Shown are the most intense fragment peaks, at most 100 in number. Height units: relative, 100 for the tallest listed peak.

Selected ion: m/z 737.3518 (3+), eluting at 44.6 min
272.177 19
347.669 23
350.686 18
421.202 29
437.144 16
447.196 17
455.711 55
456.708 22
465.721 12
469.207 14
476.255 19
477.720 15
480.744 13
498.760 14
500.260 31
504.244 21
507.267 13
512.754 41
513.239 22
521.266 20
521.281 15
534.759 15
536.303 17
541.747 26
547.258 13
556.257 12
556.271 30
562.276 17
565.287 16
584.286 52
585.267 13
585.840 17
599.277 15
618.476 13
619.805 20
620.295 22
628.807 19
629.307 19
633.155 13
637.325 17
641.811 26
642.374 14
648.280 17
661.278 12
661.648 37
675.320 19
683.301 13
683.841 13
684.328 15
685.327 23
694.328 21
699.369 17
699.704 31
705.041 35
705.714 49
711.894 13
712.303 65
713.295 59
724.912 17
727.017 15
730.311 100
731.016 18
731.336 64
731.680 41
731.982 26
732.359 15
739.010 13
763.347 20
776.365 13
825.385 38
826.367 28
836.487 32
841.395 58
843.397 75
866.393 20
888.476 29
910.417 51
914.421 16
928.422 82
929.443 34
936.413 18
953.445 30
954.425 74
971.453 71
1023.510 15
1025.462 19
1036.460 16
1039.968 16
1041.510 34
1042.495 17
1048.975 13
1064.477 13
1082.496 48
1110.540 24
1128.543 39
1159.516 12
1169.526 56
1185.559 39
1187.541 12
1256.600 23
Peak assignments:
ion	m/z
y2 +PR	272.177
y4 +NN	500.260
y6 +DD	730.311
y7 +I	843.397
y8 +Q[Ammonia-loss]	954.425
y8++	477.720
y9 +A	1025.462
y9++	513.239
y10 +G	1082.496
y10++	541.747
y11 +S	1169.526
y11++	585.267
y12++ +L	641.811
y13++ +S	685.327
b6	694.328
b6++	347.669
b7 +F	841.395
b7++	421.202
b8 +S	928.422
b9 +L	1041.510
b9++	521.266
b10 +S	1128.543
b11 +G	1185.559
b12 +A	1256.600
b12++	628.807
b13++ +Q[Ammonia-loss]	684.328
y6-H2O	712.303
y6-NH3	713.295
y7-H2O	825.385
y7-NH3	826.367
y8-H2O	936.413
y8-NH3++	469.207
y10-H2O	1064.477
y17-H2O++	914.421
y19-NH3++	1039.968
b5-H2O	562.276
b8-H2O	910.417
b8-H2O++	455.711
b9-H2O	1023.510
b9-NH3++	512.754
b10-H2O	1110.540
b10-NH3++	556.257
b11-H2O++	584.286
b12-H2O++	619.805
b12-NH3++	620.295
b13-H2O++	675.320
b14-NH3++	732.359
p-H2O+++	731.336
p-NH3+++	731.680
b12++ iso1	629.307
Peptide: NLHQSNFSLSGAQ[Ammonia-loss]IDDNNPR
Confidence in the match: highly likely, 85%
Competing matches: something unlisted (less likely, 15%)
Modified residues: ammonia loss on Q13
Molecular formula: C92H140N30O34
Precursor error: +8.5 ppm
Matched intensity: 63%
Cleavages seen: 11 of 19
Protein match: Dihydropyrimidinase-related protein 1 (CRMP1, Q14194)
Location: 533-552
Species: Homo sapiens
Precursor neutral mass: 2209.034 Da

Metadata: Source species: Homo sapiens. Recorded for this sample: material: cerebral cortex; clinical group: chronic traumatic encephalopathy; extract: sarkosyl-insoluble fraction. Digest: trypsin. Instrument of acquisition: timsTOF Pro.